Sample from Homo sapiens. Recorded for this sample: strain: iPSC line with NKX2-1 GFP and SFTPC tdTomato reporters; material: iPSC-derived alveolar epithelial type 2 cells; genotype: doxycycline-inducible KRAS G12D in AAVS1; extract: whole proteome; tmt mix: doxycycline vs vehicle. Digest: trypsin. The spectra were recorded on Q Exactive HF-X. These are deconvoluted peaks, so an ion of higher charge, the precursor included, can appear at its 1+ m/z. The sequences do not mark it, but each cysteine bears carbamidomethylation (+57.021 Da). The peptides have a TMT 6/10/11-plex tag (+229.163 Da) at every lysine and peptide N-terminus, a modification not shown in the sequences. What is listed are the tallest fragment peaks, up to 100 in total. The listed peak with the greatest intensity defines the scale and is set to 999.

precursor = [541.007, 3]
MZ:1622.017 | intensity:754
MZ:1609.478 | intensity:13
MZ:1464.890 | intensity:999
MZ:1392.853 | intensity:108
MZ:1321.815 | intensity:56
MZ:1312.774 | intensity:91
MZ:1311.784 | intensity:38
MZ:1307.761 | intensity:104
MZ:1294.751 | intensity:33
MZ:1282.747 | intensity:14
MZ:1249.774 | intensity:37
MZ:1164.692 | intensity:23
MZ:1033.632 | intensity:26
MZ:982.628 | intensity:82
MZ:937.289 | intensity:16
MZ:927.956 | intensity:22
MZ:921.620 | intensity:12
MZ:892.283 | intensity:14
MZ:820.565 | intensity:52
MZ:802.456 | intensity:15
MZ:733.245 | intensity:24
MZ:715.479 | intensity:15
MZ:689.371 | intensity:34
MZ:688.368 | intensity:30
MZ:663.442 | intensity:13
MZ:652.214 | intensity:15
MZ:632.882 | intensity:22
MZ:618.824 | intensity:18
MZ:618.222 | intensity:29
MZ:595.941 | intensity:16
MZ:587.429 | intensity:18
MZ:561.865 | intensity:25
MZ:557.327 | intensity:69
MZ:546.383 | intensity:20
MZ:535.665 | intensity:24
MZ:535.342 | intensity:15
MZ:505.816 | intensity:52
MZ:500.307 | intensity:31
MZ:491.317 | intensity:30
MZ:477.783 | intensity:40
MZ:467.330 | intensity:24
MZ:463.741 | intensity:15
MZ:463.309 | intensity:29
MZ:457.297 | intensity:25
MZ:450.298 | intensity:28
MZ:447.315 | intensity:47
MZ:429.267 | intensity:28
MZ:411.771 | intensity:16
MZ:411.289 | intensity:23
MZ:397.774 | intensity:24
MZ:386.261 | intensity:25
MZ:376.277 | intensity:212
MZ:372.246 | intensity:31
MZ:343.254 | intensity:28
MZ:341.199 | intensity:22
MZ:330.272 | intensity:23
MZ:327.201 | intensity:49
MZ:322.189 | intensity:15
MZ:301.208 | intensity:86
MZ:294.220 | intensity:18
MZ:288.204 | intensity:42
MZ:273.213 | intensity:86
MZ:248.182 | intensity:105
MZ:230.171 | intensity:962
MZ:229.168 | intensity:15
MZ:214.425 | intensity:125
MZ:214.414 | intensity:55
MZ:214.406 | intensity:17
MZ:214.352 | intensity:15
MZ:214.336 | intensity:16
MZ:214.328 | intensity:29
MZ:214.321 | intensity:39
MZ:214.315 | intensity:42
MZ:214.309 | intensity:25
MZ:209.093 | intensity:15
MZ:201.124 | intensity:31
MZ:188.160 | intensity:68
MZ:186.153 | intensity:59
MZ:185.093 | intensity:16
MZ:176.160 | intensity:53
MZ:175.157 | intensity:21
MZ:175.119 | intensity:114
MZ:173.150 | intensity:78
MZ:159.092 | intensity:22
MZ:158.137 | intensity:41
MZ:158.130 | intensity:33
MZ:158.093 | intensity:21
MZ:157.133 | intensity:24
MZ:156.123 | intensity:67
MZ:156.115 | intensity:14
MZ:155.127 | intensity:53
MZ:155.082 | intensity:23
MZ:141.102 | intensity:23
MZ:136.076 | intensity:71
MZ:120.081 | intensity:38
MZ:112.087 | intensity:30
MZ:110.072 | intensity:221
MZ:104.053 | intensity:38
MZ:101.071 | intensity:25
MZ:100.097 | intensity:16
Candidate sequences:
  AAGAGMISKK [90%]
Modified residues: only the fixed ones
Chemical formula: C63[13C]12H132N15[15N]3O18S
Calculated monoisotopic mass: 1620.0001 Da
Share of listed intensity explained: 26%
Protein's organism: Homo sapiens
Fragment ions: 104.053 -> imm. M; 230.171 -> cleaved tag; 273.213 -> a1; 301.208 -> b1; 372.246 -> b2; 376.277 -> y1; 429.267 -> b3; 467.330 -> y4^2+; 500.307 -> b4; 557.327 -> b5; 688.368 -> b6; 820.565 -> y3; 1249.774 -> y8